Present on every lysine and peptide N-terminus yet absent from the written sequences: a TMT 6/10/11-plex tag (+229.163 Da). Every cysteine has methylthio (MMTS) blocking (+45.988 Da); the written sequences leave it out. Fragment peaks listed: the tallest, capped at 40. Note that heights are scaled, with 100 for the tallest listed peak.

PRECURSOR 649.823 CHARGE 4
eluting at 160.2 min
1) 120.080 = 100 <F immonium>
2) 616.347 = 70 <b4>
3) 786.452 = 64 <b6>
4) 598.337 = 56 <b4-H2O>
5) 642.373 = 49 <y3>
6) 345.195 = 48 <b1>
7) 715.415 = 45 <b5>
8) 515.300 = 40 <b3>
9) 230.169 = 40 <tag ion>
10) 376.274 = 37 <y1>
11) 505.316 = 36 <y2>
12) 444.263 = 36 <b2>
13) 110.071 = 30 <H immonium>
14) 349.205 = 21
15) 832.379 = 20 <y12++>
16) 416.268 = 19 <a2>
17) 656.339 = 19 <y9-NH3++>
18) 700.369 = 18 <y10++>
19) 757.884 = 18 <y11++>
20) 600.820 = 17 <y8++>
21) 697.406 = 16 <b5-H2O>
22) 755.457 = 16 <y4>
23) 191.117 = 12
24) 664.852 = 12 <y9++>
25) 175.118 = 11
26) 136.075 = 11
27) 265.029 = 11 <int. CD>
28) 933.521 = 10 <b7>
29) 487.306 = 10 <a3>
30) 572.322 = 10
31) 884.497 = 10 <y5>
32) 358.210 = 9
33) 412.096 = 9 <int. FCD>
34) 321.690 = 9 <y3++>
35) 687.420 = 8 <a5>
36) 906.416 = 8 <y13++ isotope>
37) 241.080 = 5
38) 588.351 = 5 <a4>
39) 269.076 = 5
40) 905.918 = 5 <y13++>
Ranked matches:
1) DVATVAFCDAQSTQEIHEK: 99%
PTMs: only the fixed ones | Molecular formula: C105[13C]8H180N26[15N]2O37S2 | Cleavages seen: 16 of 18 | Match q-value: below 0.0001 | Residues whose order the peaks leave open: S12-Q14

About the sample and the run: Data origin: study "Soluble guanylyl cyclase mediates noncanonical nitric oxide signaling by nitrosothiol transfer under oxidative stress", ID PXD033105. Species listed for the study: Mus musculus and Rattus norvegicus. The proteins underwent trypsin digestion. The mass spectrometer was Q Exactive HF.